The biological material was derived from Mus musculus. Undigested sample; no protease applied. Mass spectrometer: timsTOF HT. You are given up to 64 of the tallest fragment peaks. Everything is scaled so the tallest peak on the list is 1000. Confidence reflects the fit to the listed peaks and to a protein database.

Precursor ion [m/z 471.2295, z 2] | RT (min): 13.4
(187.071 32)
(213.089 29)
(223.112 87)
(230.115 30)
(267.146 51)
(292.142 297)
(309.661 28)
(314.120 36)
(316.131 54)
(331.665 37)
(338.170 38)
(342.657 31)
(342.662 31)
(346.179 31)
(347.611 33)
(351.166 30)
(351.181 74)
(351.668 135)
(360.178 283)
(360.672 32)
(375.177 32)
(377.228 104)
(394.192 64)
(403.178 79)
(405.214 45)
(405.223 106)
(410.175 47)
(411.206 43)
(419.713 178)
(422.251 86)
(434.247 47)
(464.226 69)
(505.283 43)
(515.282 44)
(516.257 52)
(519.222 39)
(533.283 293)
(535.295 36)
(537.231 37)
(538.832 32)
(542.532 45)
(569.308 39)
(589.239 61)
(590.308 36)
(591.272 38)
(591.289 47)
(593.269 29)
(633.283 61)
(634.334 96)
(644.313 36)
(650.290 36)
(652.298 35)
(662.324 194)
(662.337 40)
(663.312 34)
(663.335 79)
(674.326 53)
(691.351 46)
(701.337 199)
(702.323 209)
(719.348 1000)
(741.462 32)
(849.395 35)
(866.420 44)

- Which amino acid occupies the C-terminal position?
  Glycine (G)

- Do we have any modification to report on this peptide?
  Modifications to report: none.

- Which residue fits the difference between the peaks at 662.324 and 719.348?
  The gap is 57.024, which matches glycine (G), residue mass 57.021.

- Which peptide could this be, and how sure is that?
  1. PGHLQEGFG | almost certain, 99%

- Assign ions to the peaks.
  - 537.231: y5
- 394.192: y7++
- 292.142: b3
- 405.223: b4
- 533.283: b5
- 267.146: b5++
- 662.324: b6
- 331.665: b6++
- 719.348: b7
- 360.178: b7++
- 866.420: b8
- 519.222: y5-H2O
- 633.283: y6-NH3
- 515.282: b5-H2O
- 516.257: b5-NH3
- 644.313: b6-H2O
- 701.337: b7-H2O
- 702.323: b7-NH3
- 351.166: b7-H2O++
- 351.668: b7-NH3++
- 849.395: b8-NH3
- 377.228: a4
- 634.334: a6
- 691.351: a7
- 187.071: int(EG)